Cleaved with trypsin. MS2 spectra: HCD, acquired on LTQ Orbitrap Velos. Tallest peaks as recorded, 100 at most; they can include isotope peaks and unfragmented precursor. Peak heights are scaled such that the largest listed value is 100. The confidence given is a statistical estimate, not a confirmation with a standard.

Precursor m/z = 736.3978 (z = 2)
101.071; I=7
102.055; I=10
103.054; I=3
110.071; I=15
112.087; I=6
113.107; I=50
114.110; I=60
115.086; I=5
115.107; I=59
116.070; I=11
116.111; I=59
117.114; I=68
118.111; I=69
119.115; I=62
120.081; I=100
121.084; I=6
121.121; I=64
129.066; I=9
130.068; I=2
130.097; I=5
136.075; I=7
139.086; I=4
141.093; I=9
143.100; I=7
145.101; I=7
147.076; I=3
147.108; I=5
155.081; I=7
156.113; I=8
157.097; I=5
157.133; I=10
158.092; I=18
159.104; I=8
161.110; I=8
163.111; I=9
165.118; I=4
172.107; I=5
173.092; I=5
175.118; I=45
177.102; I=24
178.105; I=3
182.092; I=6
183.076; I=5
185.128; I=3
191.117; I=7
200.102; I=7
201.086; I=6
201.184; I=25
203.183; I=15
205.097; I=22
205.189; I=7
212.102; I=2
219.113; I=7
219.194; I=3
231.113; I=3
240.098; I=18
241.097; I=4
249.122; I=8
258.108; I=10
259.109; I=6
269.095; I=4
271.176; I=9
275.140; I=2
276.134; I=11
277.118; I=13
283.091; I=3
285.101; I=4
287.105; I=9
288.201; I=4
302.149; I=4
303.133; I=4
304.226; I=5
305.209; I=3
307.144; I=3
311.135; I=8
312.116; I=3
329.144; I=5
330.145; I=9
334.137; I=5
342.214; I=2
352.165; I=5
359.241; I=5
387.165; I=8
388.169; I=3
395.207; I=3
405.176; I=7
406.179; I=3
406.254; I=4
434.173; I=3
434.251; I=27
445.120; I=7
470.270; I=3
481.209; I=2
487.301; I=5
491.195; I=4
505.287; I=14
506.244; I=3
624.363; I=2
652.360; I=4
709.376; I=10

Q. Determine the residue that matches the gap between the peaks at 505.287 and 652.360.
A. They sit 147.073 apart, and that matches phenylalanine (F) (residue mass 147.068).

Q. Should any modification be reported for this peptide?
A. Modified: yes (an iTRAQ 8-plex tag on the N-terminus).

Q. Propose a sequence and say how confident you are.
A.
  [+304.2054]-EAFGFEQAIR, probability 0.99

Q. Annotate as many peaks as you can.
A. 101.071 -> Imm-Q; 102.055 -> Imm-E; 112.087 -> Imm-R-NH3; 113.107 -> tag reporter; 114.110 -> tag reporter; 115.107 -> tag reporter; 116.111 -> tag reporter; 117.114 -> tag reporter; 118.111 -> tag reporter; 119.115 -> tag reporter; 121.121 -> tag reporter; 158.092 -> y1-NH3; 175.118 -> y1; 271.176 -> y2-NH3; 276.134 -> internal AFG; 288.201 -> y2; 305.209 -> cleaved tag; 311.135 -> internal EQA-H2O; 329.144 -> internal EQA; 334.137 -> internal GFE; 342.214 -> y3-NH3; 352.165 -> internal FGF; 359.241 -> y3; 387.165 -> internal FEQ-H2O; 388.169 -> internal FEQ-H2O isotope; 405.176 -> internal FEQ; 406.179 -> internal FEQ isotope; 406.254 -> a1; 434.251 -> b1; 470.270 -> y4-NH3; 481.209 -> internal FGFE; 487.301 -> y4; 505.287 -> b2; 624.363 -> a3; 652.360 -> b3; 709.376 -> b4

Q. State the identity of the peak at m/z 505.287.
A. m/z 505.287 is b2: the first 2 residues (EA), charge 1+.

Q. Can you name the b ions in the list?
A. b1, b2, b3 and b4.

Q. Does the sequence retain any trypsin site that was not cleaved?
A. No, none.